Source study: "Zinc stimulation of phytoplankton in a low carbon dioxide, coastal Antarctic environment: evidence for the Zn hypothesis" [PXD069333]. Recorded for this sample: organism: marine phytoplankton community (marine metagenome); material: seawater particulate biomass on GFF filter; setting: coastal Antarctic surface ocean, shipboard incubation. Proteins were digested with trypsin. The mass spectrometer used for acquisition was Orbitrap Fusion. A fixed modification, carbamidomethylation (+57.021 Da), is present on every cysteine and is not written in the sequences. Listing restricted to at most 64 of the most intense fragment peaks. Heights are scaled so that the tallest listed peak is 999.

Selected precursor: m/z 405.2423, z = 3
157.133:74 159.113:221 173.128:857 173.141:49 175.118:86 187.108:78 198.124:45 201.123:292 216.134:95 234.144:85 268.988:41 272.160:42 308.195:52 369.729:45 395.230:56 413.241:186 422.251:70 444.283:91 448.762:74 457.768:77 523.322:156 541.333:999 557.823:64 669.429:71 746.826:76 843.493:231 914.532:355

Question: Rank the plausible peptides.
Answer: VSIASSKPPLSK, probability 0.99

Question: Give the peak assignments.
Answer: 234.144 = y2, 444.283 = y4, 541.333 = y5, 669.429 = y6, 843.493 = y8, 422.251 = y8²⁺, 914.532 = y9, 457.768 = y9²⁺, 557.823 = y11²⁺, 187.108 = b2, 216.134 = y2-H2O, 523.322 = y5-H2O, 369.729 = y7-H2O²⁺, 413.241 = y8-H2O²⁺, 448.762 = y9-H2O²⁺, 159.113 = a2, 173.128 = int. SI-CO, 201.123 = int. SI, 272.160 = int. SIA, 308.195 = int. PPL, 395.230 = int. PPLS

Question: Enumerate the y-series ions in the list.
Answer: y2, y4, y5, y6, y8, y9 and y11.